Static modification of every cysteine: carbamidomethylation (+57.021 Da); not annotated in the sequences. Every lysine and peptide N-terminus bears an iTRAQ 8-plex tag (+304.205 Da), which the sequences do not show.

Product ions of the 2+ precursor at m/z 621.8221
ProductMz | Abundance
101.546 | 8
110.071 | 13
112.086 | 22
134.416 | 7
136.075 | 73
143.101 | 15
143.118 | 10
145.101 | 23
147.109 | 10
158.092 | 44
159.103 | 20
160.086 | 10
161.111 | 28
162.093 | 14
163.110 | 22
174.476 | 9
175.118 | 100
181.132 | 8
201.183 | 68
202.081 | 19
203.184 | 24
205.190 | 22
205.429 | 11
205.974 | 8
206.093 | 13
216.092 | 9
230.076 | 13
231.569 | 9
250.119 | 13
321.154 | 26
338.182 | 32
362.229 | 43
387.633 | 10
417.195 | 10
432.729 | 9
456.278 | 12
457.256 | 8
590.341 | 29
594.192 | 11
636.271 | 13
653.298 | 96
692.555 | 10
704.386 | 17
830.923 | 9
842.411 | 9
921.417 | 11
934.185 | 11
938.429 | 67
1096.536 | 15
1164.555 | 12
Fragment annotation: 175.118 (y1+); 338.182 (y2+); 653.298 (y5+); 362.229 (b1+); 590.341 (b3+); 704.386 (b4+); 158.092 (y1-NH3+); 321.154 (y2-NH3+); 636.271 (y5-NH3+); 202.081 (int NS); 230.076 (int DN); 112.086 (imm R-NH3); 136.075 (imm Y)
Candidates, best first:
1. GLDNSNYR: fairly confident, 95%
Mods: only the fixed ones
Precursor mass error: -0.9 ppm
Order taken from the database: L2-D3, S5-N6

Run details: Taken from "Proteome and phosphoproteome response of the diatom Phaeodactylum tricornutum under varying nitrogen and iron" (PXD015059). The material is from Phaeodactylum tricornutum. Experimental condition: material: cells. Protease used: trypsin. Instrument used: LTQ Orbitrap Velos.